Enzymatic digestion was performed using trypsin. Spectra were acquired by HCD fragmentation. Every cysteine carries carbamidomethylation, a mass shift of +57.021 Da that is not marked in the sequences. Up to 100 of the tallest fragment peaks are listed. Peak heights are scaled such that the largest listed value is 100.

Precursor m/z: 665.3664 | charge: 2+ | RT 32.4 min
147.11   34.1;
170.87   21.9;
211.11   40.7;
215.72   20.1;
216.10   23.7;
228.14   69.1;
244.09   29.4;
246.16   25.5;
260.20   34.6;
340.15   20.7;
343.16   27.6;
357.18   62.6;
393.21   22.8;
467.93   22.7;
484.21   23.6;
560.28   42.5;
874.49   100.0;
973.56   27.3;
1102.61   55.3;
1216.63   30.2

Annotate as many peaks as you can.
y1 = 147.11, y2 = 260.20, y8 = 874.49, y9 = 973.56, y10 = 1102.61, y11 = 1216.63, b2 = 228.14, b3 = 357.18, b2-NH3 = 211.11, b3-NH3 = 340.15, NE-CO internal = 216.10, NE internal = 244.09

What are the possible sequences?
INEVEDGSLLLK - 99%

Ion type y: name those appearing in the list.
y1, y2, y8, y9, y10 and y11.

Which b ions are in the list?
b2 and b3.

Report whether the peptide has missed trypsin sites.
The peptide contains none.

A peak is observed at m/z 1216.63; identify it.
Identity of m/z 1216.63: y11 - the last 11 residues (NEVEDGSLLLK), charge 1+.